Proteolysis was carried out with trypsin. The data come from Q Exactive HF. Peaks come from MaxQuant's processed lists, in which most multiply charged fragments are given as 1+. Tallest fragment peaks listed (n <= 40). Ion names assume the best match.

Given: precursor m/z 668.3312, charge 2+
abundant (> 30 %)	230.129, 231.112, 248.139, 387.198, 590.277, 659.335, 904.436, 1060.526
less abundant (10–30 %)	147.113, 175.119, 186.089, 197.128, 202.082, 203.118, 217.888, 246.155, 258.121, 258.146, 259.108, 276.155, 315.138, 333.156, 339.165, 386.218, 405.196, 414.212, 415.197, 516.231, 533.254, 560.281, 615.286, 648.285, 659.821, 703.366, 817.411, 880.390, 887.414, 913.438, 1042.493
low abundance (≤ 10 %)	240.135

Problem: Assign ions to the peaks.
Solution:
m/z 147.11: y1+
m/z 186.09: internal GQ
m/z 202.08: internal SN
m/z 248.14: a2+
m/z 258.12: b2-H2O+
m/z 258.15: y2-H2O+
m/z 259.11: b2-NH3+
m/z 276.16: y2+
m/z 333.16: b3+
m/z 405.20: y3+
m/z 414.21: b4-H2O+
m/z 415.20: b4-NH3+
m/z 516.23: y4-NH3+
m/z 533.25: y4+
m/z 590.28: y5+
m/z 615.29: b6-H2O+
m/z 659.34: precursor-H2O++
m/z 659.82: precursor-NH3++
m/z 703.37: y6+
m/z 817.41: y7+
m/z 887.41: y8-NH3+
m/z 904.44: y8+
m/z 913.44: b9-H2O+
m/z 1042.49: b10-H2O+
m/z 1060.53: b10+

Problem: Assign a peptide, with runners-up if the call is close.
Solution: QFGVSNLGQEEK (firm, 99%)

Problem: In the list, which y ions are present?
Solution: y1, y2, y3, y4, y5, y6, y7 and y8.

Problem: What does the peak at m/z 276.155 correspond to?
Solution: The ion observed at m/z 276.155 is y2+. It represents the last 2 residues (EK), charge 1+.